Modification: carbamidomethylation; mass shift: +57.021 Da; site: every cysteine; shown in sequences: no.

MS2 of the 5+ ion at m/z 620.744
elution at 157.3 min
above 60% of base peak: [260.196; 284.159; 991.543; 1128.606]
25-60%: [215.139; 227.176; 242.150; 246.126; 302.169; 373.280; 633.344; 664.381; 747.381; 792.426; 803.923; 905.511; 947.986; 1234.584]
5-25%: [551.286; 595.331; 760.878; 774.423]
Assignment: STLLQVHVSQLSSLLDLHHFDQEVILK (fairly confident, 90%)
Chemical formula: C140H227N37O42
Bond coverage: 9 of 26
Precursor neutral mass: 3098.684 Da
Specificity: one end was not made by the enzyme
Residues whose order the peaks leave open: S1-L3, L4-H7, V8-L14, D16-L17, F20-V24, L26-K27
Ion assignments: 215.14: internal-TL, 227.18: internal-LL, 242.15: internal-LQ, 260.20: y2, 284.16: b3-H2O, 302.17: b3, 373.28: y3, 595.33: b11-NH3 2+, 633.34: y10 2+, 747.38: y12 2+, 774.42: y20 3+, 803.92: y13 2+, 991.54: y8, 1128.61: y9

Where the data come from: Digest: trypsin. Instrument of acquisition: Q Exactive Plus.